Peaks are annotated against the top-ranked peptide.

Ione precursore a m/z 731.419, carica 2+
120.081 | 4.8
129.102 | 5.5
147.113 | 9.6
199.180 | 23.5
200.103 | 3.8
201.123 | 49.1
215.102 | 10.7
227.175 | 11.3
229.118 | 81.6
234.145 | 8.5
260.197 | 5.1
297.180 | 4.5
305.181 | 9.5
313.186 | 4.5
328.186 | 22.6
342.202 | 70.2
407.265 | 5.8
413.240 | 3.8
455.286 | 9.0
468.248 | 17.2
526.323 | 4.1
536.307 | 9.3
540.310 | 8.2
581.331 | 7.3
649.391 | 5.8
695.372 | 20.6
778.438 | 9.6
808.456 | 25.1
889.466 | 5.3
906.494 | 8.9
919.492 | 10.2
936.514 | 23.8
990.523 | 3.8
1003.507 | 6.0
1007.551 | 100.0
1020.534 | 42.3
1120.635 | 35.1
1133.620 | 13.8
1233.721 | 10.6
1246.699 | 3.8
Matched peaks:
* 147.113 = y1
* 234.145 = y2
* 305.181 = y3
* 468.248 = y4
* 581.331 = y5
* 695.372 = y6
* 808.456 = y7
* 936.514 = y8
* 1007.551 = y9
* 1120.635 = y10
* 1233.721 = y11
* 229.118 = b2
* 342.202 = b3
* 455.286 = b4
* 526.323 = b5
* 129.102 = y1-H2O
* 919.492 = y8-NH3
* 990.523 = y9-NH3
* 201.123 = a2
* 199.180 = IL-CO internal
* 200.103 = AQ internal
* 227.175 = IL internal
* 313.186 = IAQ internal
Interpretation: DILIAQLNLYASK
ID confidence: 0.99
Next best: nothing close
Calculated mass: 1460.8239 Da
Bond coverage: 11 of 12
Protein match: Dipeptidyl-peptidase (Fjoh_0416, A5FMW8)
Position in protein: 447-459
Precursor neutral mass: 1460.823 Da

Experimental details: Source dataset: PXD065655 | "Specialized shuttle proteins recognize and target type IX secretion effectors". Sample origin: Flavobacterium johnsoniae. Sample conditions: strain: CJ1827 (streptomycin-resistant derivative of ATCC 17061); material: cell lysate; medium: Casitone Yeast Extract (CYE); extract: anti-GFP co-immunoprecipitation after DSSO cross-linking. Enzyme: trypsin. The instrument in this experiment was Q Exactive Plus. Peaks come from MaxQuant's processed lists, in which most multiply charged fragments are given as 1+.